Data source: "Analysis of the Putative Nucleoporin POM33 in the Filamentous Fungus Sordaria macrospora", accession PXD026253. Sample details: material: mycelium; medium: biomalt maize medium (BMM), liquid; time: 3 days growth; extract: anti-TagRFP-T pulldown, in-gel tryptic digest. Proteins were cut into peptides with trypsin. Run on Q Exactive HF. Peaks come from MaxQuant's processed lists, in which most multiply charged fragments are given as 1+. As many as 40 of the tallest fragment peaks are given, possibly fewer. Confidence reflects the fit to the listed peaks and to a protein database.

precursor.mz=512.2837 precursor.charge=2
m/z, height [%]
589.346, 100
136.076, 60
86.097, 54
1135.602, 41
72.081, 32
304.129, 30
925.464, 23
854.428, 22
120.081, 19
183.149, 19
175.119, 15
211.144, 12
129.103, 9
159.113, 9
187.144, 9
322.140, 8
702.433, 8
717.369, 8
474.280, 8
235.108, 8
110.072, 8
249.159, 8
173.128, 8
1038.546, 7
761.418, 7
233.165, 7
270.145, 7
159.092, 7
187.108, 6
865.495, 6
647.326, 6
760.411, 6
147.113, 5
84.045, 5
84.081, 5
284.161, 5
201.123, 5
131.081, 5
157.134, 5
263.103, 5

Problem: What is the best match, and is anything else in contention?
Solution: ASYIPFGIR (prob. 99%)

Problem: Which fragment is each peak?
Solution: y1 at 175.119 | y5 at 589.346 | y6 at 702.433 | y7 at 865.495 | b3 at 322.140 | y4-H2O at 474.280 | b3-H2O at 304.129 | a2 at 131.081 | internal IP-CO at 183.149 | internal IP at 211.144 | imm L/I at 86.097 | imm F at 120.081 | imm Y at 136.076

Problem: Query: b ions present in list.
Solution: b3.

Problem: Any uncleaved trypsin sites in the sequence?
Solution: It has none.

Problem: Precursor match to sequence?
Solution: Since the calculated m/z is 512.2847, the error works out to -2.0 ppm.